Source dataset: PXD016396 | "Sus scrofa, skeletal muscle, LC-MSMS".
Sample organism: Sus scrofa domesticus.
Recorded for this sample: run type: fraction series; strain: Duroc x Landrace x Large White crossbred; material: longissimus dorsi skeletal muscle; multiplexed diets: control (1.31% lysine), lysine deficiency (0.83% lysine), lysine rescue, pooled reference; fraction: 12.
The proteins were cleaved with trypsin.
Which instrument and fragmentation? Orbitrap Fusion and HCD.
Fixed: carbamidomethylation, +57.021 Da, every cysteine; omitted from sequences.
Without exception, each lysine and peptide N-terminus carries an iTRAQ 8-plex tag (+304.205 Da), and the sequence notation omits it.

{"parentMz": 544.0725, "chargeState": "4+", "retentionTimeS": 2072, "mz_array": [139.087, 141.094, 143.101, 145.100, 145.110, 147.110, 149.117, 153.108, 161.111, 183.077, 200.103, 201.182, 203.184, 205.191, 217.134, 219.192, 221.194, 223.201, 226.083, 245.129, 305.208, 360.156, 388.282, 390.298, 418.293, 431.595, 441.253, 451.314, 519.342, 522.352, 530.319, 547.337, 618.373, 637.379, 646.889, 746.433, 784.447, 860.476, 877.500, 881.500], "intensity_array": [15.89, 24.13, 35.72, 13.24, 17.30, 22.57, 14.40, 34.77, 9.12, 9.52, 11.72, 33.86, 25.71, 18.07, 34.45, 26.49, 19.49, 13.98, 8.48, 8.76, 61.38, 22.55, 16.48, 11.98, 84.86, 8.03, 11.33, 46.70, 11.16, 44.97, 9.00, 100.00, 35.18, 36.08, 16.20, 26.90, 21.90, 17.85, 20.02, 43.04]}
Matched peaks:
y1 +K 451.314
y2 +A 522.352
y3 +D 637.379
y4 +F 784.447
y5 +P 881.500
y5(2+) 441.253
b1 +I 418.293
b2 +E 547.337
b3 +A 618.373
b4 +Q 746.433
b5 +N 860.476
b6(2+) +K 646.889
a1 390.298
a2 519.342
internal AQ 200.103
internal PF-CO 217.134
internal PF 245.129
internal PFD 360.156
ID: IEAQNKPFDAK, probability 0.99
Theoretical neutral mass: 2172.2671 Da; Mass error: -2.8 ppm; Matched intensity: 56%; Backbone bonds with an ion: 10 of 10; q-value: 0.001; Precursor neutral mass: 2172.261 Da; Order taken from the database: none